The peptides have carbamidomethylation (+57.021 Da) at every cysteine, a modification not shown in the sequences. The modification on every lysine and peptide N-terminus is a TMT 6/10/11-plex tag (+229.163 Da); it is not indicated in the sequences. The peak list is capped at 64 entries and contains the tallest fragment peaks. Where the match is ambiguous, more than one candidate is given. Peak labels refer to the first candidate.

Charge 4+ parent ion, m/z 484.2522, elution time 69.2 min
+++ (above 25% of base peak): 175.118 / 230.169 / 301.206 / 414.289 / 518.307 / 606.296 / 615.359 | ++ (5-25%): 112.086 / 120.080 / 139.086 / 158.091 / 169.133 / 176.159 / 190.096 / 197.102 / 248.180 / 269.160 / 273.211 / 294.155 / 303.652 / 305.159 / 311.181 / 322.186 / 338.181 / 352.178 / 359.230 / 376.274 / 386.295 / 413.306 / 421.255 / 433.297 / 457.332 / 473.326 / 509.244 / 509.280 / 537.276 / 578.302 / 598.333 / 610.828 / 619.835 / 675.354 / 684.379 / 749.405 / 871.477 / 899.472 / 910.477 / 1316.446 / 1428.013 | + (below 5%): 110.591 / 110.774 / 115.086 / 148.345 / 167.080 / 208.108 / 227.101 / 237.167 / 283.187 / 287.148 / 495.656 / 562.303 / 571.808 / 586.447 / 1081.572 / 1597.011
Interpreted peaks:
m/z 175.118: y1 +R
m/z 322.186: y2 +F
m/z 421.255: y3 +V
m/z 518.307: y4 +P
m/z 615.359: y5 +P
m/z 301.206: b1 +A
m/z 414.289: b2 +L
m/z 158.091: y1-NH3
m/z 305.159: y2-NH3
m/z 598.333: y5-NH3
m/z 684.379: y6-H3PO4
m/z 910.477: y8-H3PO4
m/z 562.303: y10-H3PO4++
m/z 610.828: y11-H3PO4++
m/z 273.211: a1
m/z 386.295: a2
m/z 457.332: a3
m/z 227.101: int PE
m/z 311.181: int PGR
m/z 537.276: int PGRPE
m/z 112.086: R-NH3 immonium
m/z 120.080: F immonium
m/z 230.169: whole tag
Leading candidate: ALAMPGRPES[+79.9663]PPVFR
Probability: 99%
PTMs: phosphorylation on S10
Formula: C81[13C]4H138N22[15N]O24PS
Calculated monoisotopic mass: 1932.9848 Da
Taxon: Homo sapiens
Neutral mass: 1932.980 Da
Stretches of unproven order: A3-S10

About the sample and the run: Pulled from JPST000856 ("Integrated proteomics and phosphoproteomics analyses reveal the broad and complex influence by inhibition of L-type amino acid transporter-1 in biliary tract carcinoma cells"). Organism of origin: Homo sapiens. Experimental condition: strain: KKU-213; material: biliary tract cancer cells; extract: IMAC phosphopeptide enrichment. Digestion of the proteins employed trypsin. Analysis was carried out on Q Exactive.